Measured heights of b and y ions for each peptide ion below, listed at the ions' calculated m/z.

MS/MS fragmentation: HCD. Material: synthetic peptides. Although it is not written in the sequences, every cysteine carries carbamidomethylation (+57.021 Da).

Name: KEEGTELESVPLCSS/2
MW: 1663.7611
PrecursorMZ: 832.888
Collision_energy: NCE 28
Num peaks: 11
193.082 5 y2
353.113 36 y3
563.249 100 y5
662.318 4 y6
674.299 5 b6
749.350 3 y7
787.383 8 b7
916.426 10 b8
1003.458 8 b9
1102.526 73 b10
1312.663 9 b12

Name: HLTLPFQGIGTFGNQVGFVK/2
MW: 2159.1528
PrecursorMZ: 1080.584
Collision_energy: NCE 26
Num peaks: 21
147.113 6 y1
246.181 5 y2
251.150 89 b2
352.198 39 b3
450.271 29 y4
465.282 100 b4
549.340 9 y5
709.403 9 b6
806.418 10 b15^2
837.462 21 b7
848.446 40 y16^2
848.462 40 y8
894.483 6 b8
904.988 5 y17^2
955.512 8 y18^2
1007.567 41 b9
1012.054 6 y19^2
1064.589 7 b10
1153.600 34 y11
1323.706 28 y13
1695.885 47 y16

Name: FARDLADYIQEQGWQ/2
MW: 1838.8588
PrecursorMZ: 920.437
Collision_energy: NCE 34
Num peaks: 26
147.076 96 y1
219.113 2 b2
333.156 31 y2
375.214 8 b3
390.177 7 y3
395.198 2 b7^2
476.730 6 b8^2
490.241 15 b4
518.236 8 y4
533.272 3 b9^2
597.301 2 b10^2
603.325 8 b5
647.278 1 y5
661.822 3 b11^2
674.362 16 b6
754.362 9 b13^2
775.337 1 y6
789.389 100 b7
847.402 3 b14^2
952.452 51 b8
1065.536 40 b9
1193.595 30 b10
1322.638 32 b11
1450.696 19 b12
1507.718 33 b13
1693.797 5 b14

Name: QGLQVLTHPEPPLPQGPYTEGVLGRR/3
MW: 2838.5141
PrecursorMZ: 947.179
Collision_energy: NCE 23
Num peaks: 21
175.119 4 y1
299.171 10 b3
329.211 4 y6^2
427.230 5 b4
526.298 5 b5
602.825 4 y11^2
639.382 5 b6
715.381 21 y13^2
740.430 5 b7
868.976 60 y16^2
877.489 19 b8
933.497 10 y17^2
982.023 100 y18^2
1050.553 32 y19^2
1050.569 32 y9
1101.077 28 y20^2
1103.584 12 b10
1157.619 23 y21^2
1207.153 10 y22^2
1271.182 8 y23^2
1410.774 5 b13

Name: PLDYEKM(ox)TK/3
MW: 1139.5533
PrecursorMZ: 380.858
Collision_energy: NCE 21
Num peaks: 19
147.113 3 y1
211.144 8 b2
248.160 3 y2
262.149 5 y4^2
326.171 23 b3
326.670 1 y5^2
373.690 1 b6^2
395.196 9 y3
408.202 41 y6^2
447.207 1 b7^2
465.715 48 y7^2
489.234 12 b4
497.731 3 b8^2
522.258 100 y8^2
618.277 6 b5
652.333 6 y5
746.372 2 b6
815.397 4 y6
930.424 2 y7

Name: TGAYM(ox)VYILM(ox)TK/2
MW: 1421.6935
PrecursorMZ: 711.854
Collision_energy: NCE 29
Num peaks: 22
147.113 34 y1
159.076 42 b2
230.114 69 b3
248.160 25 y2
393.177 18 b4
395.196 40 y3
508.280 53 y4
515.769 12 y8^2
540.212 19 b5
597.301 24 y9^2
621.364 39 y5
632.819 3 y10^2
639.281 16 b6
661.330 1 y11^2
784.427 100 y6
802.344 7 b7
883.496 80 y7
915.428 8 b8
1028.512 5 b9
1030.531 44 y8
1193.594 15 y9
1264.632 3 y10

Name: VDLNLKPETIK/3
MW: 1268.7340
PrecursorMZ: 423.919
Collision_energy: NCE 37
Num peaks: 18
147.113 50 y1
215.103 19 b2
260.197 15 y2
328.187 3 b3
358.221 5 y6^2
361.245 26 y3
414.763 3 y7^2
442.230 4 b4
455.256 1 b8^2
471.785 9 y8^2
490.287 7 y4
528.327 3 y9^2
555.314 1 b5
585.840 3 y10^2
587.340 100 y5
715.435 24 y6
828.519 10 y7
942.562 7 y8

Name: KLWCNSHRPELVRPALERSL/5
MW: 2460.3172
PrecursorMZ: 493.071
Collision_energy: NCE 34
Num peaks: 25
110.071 15 immonium H
132.102 7 y1
219.134 5 y2
242.186 5 b2
375.235 6 y3
393.229 6 y7^2
428.266 6 b3
460.605 6 y12^3
471.280 2 y8^2
504.278 11 y4
512.639 21 y13^3
520.814 15 y9^2
541.769 1 b8^2
558.325 78 y14^3
577.356 20 y10^2
587.336 58 y15^3
617.362 5 y5
625.350 62 y16^3
641.878 5 y11^2
678.694 100 y17^3
688.399 3 y6
690.404 25 y12^2
702.339 3 b5
740.720 40 y18^3
785.452 12 y7

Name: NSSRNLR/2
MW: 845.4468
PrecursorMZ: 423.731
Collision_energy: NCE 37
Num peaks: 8
175.119 100 y1
202.082 16 b2
288.203 20 y2
323.193 14 y5^2
366.709 10 y6^2
402.246 45 y3
445.215 17 b4
559.258 29 b5

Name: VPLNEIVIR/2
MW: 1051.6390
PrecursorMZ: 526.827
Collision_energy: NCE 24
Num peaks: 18
175.119 2 y1
197.128 7 b2
288.203 1 y2
310.213 3 b3
372.224 1 y6^2
387.271 3 y3
424.255 1 b4
428.766 2 y7^2
477.293 100 y8^2
500.355 4 y4
553.298 2 b5
629.398 4 y5
666.382 1 b6
743.441 11 y6
765.451 1 b7
856.525 12 y7
878.535 1 b8
953.578 5 y8

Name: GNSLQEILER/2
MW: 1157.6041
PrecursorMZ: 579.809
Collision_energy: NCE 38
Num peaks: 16
172.072 50 b2
175.119 50 y1
259.104 44 b3
304.162 24 y2
372.188 4 b4
394.219 1 y6^2
417.246 45 y3
450.761 1 y7^2
500.246 1 b5
530.330 50 y4
629.289 1 b6
659.372 75 y5
742.373 1 b7
787.431 100 y6
900.515 25 y7
987.547 24 y8

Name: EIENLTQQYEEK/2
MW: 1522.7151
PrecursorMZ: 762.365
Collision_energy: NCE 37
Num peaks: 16
147.113 34 y1
243.134 52 b2
276.155 55 y2
372.177 14 b3
405.198 36 y3
486.219 12 b4
519.759 2 y8^2
568.261 100 y4
599.304 10 b5
696.320 42 y5
824.378 28 y6
925.426 86 y7
1038.510 25 y8
1119.532 2 b9
1152.553 19 y9
1281.596 12 y10